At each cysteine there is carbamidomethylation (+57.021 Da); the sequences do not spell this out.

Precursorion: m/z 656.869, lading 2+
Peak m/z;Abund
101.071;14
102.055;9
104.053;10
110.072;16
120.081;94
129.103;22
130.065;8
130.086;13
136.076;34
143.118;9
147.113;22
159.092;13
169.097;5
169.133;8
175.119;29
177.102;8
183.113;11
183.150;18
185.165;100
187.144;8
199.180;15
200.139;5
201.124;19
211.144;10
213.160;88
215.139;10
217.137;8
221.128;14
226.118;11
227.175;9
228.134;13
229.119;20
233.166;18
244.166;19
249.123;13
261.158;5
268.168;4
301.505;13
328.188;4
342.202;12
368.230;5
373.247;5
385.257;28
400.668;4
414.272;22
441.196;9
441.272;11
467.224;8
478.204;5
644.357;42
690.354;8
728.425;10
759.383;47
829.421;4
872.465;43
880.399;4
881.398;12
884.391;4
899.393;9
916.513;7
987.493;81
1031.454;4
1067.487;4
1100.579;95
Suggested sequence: VLLDLDMQPIR
Confidence: 99%
Calculated monoisotopic mass: 1311.7221 Da; Bond coverage: 7 of 10; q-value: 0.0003; Precursor neutral mass: 1311.723 Da; Stretches of unproven order: V1-L2, M7-Q8, P9-I10
Explained peaks:
y1	175.119
y3	385.257
y5	644.357
y6	759.383
y7	872.465
y8	987.493
y9	1100.579
b2	213.160
b4	441.272
y3-NH3	368.230
a2	185.165
internal PI-CO	183.150
internal LL-CO	199.180
internal LD-CO	201.124
internal PI	211.144
internal QP	226.118
internal LL	227.175
internal LD	229.119
internal LLD	342.202
imm. Q	101.071
imm. M	104.053

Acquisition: Experimental condition: organism: Gallus gallus; fraction: high-pH fraction 7. Protease for the digest: trypsin. Which instrument and fragmentation? Q Exactive and HCD.